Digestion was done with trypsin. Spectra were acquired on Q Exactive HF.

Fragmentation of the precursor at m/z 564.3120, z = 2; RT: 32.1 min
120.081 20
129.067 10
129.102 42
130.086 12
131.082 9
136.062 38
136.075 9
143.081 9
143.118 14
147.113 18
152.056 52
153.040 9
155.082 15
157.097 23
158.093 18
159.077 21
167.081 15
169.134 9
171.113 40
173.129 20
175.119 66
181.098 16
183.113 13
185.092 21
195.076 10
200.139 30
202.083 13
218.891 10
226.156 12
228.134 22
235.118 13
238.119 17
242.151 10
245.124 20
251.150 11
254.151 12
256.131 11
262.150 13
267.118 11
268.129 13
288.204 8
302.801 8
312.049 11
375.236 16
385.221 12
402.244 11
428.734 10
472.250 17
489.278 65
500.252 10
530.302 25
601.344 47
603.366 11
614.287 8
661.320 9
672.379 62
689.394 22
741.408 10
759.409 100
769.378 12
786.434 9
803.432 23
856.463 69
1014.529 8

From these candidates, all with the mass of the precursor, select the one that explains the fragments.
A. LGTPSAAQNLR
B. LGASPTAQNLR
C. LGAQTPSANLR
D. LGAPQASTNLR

Option: A; peptide: LGTPSAAQNLR. Per candidate, the matched b and y ions number 11 for A, 8 for B, 6 for C and 6 for D.

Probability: 99%
What each peak is: 175.119 y1, 288.204 y2, 402.244 y3, 530.302 y4, 601.344 y5, 672.379 y6, 759.409 y7, 856.463 y8, 428.734 y8++, 1014.529 y10, 171.113 b2, 158.093 y1-NH3, 385.221 y3-NH3, 741.408 y7-H2O, 254.151 b3-H2O, 143.118 a2, 238.119 GTP-H2O internal, 256.131 GTP internal
Likely co-fragmented peptide: NTM[Oxidation]HLNSANSINISR/3 at m/z 563.28, with 262.150 y2, 375.236 y3, 489.278 y4, 689.394 y6, 803.432 y7